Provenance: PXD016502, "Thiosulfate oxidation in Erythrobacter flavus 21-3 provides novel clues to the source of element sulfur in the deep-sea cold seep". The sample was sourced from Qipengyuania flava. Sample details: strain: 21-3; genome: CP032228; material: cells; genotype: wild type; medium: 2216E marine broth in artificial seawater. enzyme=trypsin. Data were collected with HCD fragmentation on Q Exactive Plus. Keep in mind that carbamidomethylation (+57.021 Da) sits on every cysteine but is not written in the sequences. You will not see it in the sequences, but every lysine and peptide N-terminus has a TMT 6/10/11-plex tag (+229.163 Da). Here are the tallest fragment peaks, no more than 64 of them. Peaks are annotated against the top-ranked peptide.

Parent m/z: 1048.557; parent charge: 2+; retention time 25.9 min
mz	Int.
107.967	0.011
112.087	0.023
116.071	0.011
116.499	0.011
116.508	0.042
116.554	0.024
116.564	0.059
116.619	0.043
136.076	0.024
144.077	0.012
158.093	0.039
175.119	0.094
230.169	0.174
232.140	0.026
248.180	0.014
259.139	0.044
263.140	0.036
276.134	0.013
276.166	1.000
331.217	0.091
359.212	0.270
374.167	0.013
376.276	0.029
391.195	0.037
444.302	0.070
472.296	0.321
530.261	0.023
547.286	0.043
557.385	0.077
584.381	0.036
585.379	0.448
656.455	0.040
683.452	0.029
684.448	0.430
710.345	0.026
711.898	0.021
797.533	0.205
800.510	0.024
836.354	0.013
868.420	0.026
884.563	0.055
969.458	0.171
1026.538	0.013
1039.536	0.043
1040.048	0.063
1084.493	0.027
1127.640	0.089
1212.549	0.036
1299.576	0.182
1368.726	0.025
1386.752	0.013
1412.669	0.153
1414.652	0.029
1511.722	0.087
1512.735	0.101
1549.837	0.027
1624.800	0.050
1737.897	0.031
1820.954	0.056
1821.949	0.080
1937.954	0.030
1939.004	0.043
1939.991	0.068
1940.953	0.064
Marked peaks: 175.119 (y1) | 276.166 (y2) | 391.195 (y3) | 547.286 (y5) | 710.345 (y6) | 868.420 (y8) | 969.458 (y9) | 1084.493 (y10) | 1212.549 (y11) | 1299.576 (y12) | 1412.669 (y13) | 1511.722 (y14) | 1624.800 (y15) | 1737.897 (y16) | 359.212 (b1) | 472.296 (b2) | 585.379 (b3) | 684.448 (b4) | 797.533 (b5) | 884.563 (b6) | 1127.640 (b8) | 1386.752 (b11) | 1549.837 (b12) | 1820.954 (b15) | 158.093 (y1-NH3) | 259.139 (y2-NH3) | 374.167 (y3-NH3) | 530.261 (y5-NH3) | 331.217 (a1) | 444.302 (a2) | 557.385 (a3) | 656.455 (a4) | 1039.536 (precursor-H2O(2+)) | 1040.048 (precursor-NH3(2+)) | 112.087 (imm. R-NH3) | 136.076 (imm. Y) | 230.169 (intact tag) | 1512.735 (y14 iso1) | 1821.949 (b15 iso1)
Rank 1: ELLVISQDTSAYGVDTR
Match confidence: 0.99
Could also be: none close
Modified residues: only the fixed ones
Share of listed intensity explained: 87%
Cleavages seen: 14 of 16
From protein: Ribosomal protein uS12 methylthiotransferase RimO (rimO, A0A5P6NF69)
Residues: 191-207
Neutral mass: 2095.099 Da